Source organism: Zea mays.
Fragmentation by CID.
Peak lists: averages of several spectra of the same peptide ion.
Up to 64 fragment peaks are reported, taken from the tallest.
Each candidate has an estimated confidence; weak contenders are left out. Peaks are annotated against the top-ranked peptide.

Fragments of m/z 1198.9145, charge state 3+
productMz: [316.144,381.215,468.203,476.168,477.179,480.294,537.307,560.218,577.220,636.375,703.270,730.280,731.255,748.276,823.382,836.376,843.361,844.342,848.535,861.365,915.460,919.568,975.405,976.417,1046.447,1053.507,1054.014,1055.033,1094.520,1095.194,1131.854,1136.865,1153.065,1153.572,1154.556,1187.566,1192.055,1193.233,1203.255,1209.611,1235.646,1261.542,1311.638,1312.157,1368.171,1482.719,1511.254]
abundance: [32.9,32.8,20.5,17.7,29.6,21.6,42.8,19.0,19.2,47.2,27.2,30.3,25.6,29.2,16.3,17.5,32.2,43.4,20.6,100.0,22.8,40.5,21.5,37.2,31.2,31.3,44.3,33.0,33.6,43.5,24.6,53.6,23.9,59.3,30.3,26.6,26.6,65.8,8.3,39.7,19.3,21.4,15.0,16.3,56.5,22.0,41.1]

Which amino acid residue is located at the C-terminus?
Lysine, K.

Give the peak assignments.
381.215 y3+ +PHK; 480.294 y4+ +V; 537.307 y5+ +G; 636.375 y6+ +V; 848.535 y8+ +VL; 919.568 y9+ +A; 915.460 y17++; 1053.507 y19++ +FE; 1153.065 y21++ +QA; 1209.611 y22++ +I; 1136.865 y31+++; 316.144 b3+ +SVE; 476.168 b4+ +C(cam); 577.220 b5+ +T; 748.276 b7+ +GN; 861.365 b8+ +I; 975.405 b9+ +N; 1046.447 b10+ +A; 730.280 b7-H2O+; 731.255 b7-NH3+; 843.361 b8-H2O+; 844.342 b8-NH3+; 1193.233 precursor-NH3+++; 1054.014 y19++ M+1; 1153.572 y21++ M+1

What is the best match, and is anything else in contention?
SVEC(cam)TGNINAMIQAFEC(cam)VHDGWGVAVLVGVPHK (prob. 99%)